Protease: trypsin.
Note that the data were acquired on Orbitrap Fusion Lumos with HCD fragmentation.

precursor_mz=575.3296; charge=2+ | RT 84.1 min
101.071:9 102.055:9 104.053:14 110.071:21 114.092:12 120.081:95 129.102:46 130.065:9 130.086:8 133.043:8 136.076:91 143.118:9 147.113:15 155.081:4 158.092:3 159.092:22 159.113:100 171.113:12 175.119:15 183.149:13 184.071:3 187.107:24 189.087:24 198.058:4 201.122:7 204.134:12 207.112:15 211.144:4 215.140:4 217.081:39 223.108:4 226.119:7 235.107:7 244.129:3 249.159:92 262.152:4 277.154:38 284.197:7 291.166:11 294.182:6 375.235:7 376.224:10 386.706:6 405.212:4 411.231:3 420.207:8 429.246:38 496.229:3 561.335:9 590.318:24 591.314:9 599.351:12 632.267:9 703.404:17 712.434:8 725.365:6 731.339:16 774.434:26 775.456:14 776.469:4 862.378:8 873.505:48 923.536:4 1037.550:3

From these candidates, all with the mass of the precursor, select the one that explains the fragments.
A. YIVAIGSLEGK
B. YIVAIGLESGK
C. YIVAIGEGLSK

Answer: B
Matching the b and y ions to the spectrum gives 8 for A, 10 for B and 7 for C.

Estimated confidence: 99%
Ion assignments: 147.11 y1 | 204.13 y2 | 291.17 y3 | 420.21 y4 | 590.32 y6 | 703.40 y7 | 774.43 y8 | 873.51 y9 | 277.15 b2 | 376.22 b3 | 129.10 y1-H2O | 130.09 y1-NH3 | 187.11 y2-NH3 | 429.25 b4-H2O | 599.35 b6-H2O | 712.43 b7-H2O | 249.16 a2 | 143.12 int(VA-CO) | 171.11 int(VA) | 189.09 int(ES-CO) | 217.08 int(ES) | 284.20 int(IVA) | 102.06 imm E | 136.08 imm Y